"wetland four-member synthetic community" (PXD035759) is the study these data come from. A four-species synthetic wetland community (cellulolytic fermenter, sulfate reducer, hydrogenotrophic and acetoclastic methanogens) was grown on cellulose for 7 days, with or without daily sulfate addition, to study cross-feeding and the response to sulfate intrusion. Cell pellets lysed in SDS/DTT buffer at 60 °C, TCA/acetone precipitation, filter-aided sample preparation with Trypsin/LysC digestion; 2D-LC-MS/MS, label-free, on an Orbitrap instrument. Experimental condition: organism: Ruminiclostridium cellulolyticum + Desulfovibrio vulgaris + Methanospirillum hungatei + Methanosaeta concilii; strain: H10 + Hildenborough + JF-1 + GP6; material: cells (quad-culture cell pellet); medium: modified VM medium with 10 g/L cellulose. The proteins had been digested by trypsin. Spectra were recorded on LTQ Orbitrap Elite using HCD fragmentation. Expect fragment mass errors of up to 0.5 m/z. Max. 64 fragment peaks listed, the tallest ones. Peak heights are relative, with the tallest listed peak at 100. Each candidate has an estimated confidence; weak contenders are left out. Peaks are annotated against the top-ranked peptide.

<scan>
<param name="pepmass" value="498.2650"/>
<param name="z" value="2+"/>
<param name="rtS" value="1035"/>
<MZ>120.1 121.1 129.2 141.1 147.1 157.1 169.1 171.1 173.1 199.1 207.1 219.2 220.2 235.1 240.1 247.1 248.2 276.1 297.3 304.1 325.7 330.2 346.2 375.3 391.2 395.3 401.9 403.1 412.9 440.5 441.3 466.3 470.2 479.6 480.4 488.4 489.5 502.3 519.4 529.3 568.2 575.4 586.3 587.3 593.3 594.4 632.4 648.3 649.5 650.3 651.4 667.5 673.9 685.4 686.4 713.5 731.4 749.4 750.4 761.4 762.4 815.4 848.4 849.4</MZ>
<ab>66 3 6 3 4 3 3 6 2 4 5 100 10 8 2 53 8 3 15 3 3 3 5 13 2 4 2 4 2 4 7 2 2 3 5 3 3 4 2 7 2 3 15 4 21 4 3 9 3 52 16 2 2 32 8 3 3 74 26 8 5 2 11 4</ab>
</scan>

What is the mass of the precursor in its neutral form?
Evaluating 2 × (m/z − 1.00728) gives 994.515 Da.

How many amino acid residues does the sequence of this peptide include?
9 residues long.

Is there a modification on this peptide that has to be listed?
Yes, modified as follows: oxidation on M7.

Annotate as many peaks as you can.
- 147.1: y1 +K
- 248.2: y2 +T
- 395.3: y3 +M[+15.9949]
- 593.3: y5 +PT
- 297.3: y5^2
- 650.3: y6 +G
- 749.4: y7 +V
- 848.4: y8 +V
- 247.1: b2 +FV
- 346.2: b3 +V
- 849.4: b8
- 129.2: y1-H2O
- 632.4: y6-H2O
- 731.4: y7-H2O
- 219.2: a2
- 375.3: y7^2 or a4
- 594.4: y5 isotope
- 651.4: y6 isotope
- 750.4: y7 isotope

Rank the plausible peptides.
FVVGPTM[+15.9949]TK
Reliability: firm, 99%

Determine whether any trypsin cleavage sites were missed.
The peptide contains none.

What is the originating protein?
Probable pectate lyase C (Ccel_1656, B8I2L4, Ruminiclostridium cellulolyticum), residues 707 to 715.

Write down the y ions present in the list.
y1, y2, y3, y5, y6, y7 and y8.

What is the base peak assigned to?
You are looking at a2 at m/z 219.2, which corresponds to the first 2 residues (FV), charge 1+, minus CO.